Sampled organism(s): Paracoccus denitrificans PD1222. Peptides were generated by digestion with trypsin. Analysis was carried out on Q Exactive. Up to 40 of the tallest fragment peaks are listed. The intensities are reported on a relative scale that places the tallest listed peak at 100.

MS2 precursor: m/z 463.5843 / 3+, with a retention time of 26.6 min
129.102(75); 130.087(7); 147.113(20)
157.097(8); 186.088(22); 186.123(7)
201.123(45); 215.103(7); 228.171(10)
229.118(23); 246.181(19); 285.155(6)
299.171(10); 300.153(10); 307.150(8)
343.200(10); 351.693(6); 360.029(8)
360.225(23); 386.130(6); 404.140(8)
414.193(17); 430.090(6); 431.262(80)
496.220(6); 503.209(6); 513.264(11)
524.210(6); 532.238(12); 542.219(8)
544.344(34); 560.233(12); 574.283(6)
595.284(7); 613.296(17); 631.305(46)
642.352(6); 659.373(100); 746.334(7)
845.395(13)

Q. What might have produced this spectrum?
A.
1) VKSDGSGVDLANVK 99%

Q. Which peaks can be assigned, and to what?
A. 129.102: y1-H2O, 130.087: y1-NH3, 147.113: y1, 157.097: internal GV, 186.088: internal AN, 201.123: internal DL-CO, 215.103: internal VD, 228.171: b2, 229.118: internal DL, 246.181: y2, 285.155: internal ANV, 299.171: internal LAN, 300.153: internal DLA, 307.150: b7-H2O^2, 343.200: y3-NH3, 360.225: y3, 431.262: y4, 544.344: y5, 574.283: b6, 613.296: b7-H2O, 631.305: b7, 642.352: y6-NH3, 659.373: y6, 845.395: b9

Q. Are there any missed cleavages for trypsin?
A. Missed cleavage count: 1; located after K2.

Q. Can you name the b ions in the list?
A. b2, b6, b7 and b9.